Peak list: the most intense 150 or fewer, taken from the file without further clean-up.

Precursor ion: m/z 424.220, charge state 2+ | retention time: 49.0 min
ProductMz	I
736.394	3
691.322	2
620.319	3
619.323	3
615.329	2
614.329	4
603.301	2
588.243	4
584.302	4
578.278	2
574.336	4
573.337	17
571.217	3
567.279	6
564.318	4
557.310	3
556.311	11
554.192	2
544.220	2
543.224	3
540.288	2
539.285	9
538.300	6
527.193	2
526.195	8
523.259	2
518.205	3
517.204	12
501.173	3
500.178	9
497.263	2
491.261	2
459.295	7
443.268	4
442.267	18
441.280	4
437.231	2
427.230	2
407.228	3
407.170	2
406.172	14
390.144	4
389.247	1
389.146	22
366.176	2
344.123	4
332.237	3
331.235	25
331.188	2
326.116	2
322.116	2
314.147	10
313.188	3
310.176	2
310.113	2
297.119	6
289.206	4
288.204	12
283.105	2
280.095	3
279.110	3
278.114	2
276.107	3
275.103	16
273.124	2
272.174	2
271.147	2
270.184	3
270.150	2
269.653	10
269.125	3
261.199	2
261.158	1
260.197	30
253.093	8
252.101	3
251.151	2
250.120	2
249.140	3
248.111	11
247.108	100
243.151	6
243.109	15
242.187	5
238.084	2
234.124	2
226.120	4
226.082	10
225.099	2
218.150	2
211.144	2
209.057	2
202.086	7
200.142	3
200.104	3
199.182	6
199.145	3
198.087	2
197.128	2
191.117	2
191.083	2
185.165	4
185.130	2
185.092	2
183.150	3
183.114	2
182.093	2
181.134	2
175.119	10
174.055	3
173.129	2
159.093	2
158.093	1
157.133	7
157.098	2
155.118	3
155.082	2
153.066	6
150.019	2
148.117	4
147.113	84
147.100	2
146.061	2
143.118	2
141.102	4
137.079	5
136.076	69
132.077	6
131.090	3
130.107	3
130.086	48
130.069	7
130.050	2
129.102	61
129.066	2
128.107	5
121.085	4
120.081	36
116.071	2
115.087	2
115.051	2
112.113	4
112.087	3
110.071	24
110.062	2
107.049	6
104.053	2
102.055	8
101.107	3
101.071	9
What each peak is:
m/z 147.113: y1+
m/z 260.197: y2+
m/z 331.235: y3+
m/z 459.295: y4+
m/z 573.337: y5+
m/z 736.394: y6+
m/z 275.103: b2+
m/z 389.146: b3+
m/z 517.204: b4+
m/z 588.243: b5+
m/z 129.102: y1-H2O+
m/z 130.086: y1-NH3+
m/z 242.187: y2-H2O+
m/z 441.280: y4-H2O+
m/z 442.267: y4-NH3+
m/z 556.311: y5-NH3+
m/z 500.178: b4-NH3+
m/z 571.217: b5-NH3+
m/z 247.108: a2+
m/z 157.133: int. AL-CO
m/z 185.130: int. AL
m/z 200.104: int. QA
m/z 243.109: int. NQ
m/z 250.120: int. YN-CO
m/z 278.114: int. YN
m/z 313.188: int. QAL
m/z 314.147: int. NQA
m/z 406.172: int. YNQ
m/z 427.230: int. NQAL
m/z 101.071: Imm-Q
m/z 101.107: Imm-K
m/z 136.076: Imm-Y
m/z 131.090: y1-NH3+ iso1
m/z 137.079: Imm-Y iso1
m/z 148.117: y1+ iso1
m/z 248.111: a2+ iso1
m/z 261.199: y2+ iso1
m/z 276.107: b2+ iso1
m/z 332.237: y3+ iso1
m/z 443.268: y4-NH3+ iso1
m/z 518.205: b4+ iso1
m/z 557.310: y5-NH3+ iso1
m/z 574.336: y5+ iso1
Best hit: [-17.0265]-QYNQALK
Conf.: confident, 99%
Modifications: cyclisation to pyroglutamate on the N-terminus | Calculated monoisotopic mass: 846.4236 Da | Explained intensity: 62% | Cleavages seen: 6 of 6 | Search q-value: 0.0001

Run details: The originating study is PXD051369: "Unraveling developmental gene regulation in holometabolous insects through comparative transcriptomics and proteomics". In terms of species, the sample is from Bombyx mori. Conditions of this sample: material: whole animal; time: egg, freshly laid (white); stage: egg. The proteins had been digested by trypsin. Precursors were fragmented using HCD; instrument: Orbitrap Exploris 480.